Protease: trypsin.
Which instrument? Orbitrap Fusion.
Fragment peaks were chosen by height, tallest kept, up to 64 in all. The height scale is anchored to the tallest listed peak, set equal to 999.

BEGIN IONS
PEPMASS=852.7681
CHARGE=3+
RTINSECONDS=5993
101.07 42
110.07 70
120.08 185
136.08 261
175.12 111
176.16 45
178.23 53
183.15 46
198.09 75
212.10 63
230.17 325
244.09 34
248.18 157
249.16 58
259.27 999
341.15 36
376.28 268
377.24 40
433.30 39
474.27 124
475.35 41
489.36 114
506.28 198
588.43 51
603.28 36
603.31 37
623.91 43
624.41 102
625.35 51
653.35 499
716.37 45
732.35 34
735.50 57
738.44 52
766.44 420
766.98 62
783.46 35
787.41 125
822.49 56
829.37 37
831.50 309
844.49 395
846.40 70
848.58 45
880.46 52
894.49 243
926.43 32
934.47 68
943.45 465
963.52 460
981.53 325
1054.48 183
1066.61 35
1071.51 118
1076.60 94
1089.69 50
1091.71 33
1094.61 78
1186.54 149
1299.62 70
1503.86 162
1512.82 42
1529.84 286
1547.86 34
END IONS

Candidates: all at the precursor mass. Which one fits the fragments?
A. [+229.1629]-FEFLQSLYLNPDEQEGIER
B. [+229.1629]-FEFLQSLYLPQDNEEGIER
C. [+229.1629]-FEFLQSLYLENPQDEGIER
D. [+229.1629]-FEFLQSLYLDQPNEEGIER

Answer: D
Ion types: b and y; matched: 12 for A, 14 for B, 14 for C and 16 for D.

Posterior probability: 99%
Peak identities: b3 653.35, y8 943.45, b6-H2O 963.52, b4 766.44, tag ion 230.17, b6 981.53, imm. Y 136.08, b5 894.49, b2 506.28, imm. F 120.08, y9-NH3 1054.48, y10 1186.54, y4 474.27, y9 1071.51, y1 175.12, b7-H2O 1076.60, b7 1094.61, y7 846.40, y11 1299.62, internal PN 212.10, a4 738.44, a3 625.35, imm. Q 101.07, b1 377.24, y7-NH3 829.37, y5 603.31, internal DQP 341.15, a7 1066.61, internal DQ 244.09, y6 732.35, y8-NH3 926.43